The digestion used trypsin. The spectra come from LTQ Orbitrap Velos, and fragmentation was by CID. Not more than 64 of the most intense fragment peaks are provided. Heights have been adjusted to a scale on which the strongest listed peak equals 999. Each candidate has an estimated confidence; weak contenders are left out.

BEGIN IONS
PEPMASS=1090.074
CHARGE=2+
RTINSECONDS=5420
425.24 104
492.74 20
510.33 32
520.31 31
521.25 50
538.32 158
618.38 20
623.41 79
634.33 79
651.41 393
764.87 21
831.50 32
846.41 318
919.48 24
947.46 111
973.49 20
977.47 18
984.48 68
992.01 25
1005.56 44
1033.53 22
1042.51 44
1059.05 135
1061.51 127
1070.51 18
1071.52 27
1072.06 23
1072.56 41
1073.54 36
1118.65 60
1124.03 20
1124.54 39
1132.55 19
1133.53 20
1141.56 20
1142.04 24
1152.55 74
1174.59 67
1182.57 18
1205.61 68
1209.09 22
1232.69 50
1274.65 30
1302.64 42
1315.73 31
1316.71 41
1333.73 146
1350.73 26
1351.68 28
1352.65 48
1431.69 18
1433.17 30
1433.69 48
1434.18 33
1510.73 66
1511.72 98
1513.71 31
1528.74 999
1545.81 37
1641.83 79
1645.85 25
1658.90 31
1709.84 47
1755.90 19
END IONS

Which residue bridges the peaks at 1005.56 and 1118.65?
The observed gap, 113.09, agrees with the residue mass of leucine or isoleucine (L/I), 113.08.

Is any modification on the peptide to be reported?
Nope.

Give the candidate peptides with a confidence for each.
PVIDLLPEQLNTPDLGGTMR [99%]

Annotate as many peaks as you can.
ion	m/z
y14	1528.74
b6	651.41
y8	846.41
b5	538.32
b12	1333.73
y10	1061.51
y9	947.46
b4	425.24
y14-NH3	1511.72
y15	1641.83
a6	623.41
y6	634.33
y11	1174.59
y14-H2O	1510.73
b10	1118.65
b11	1232.69
y5	521.25
b9	1005.56
y12	1302.64
b12-NH3	1316.71
b14	1545.81
a5	510.33
b5-H2O	520.31
b12-H2O	1315.73
b15	1658.90
y18(2+)	992.01
y14(2+)	764.87
b17-NH3	1755.90
y13	1431.69

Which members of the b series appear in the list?
b4, b5, b6, b9, b10, b11, b12, b14 and b15.

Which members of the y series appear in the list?
y5, y6, y8, y9, y10, y11, y12, y13, y14, y15 and y18.

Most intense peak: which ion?
m/z 1528.74, ion y14, the last 14 residues (PEQLNTPDLGGTMR), charge 1+.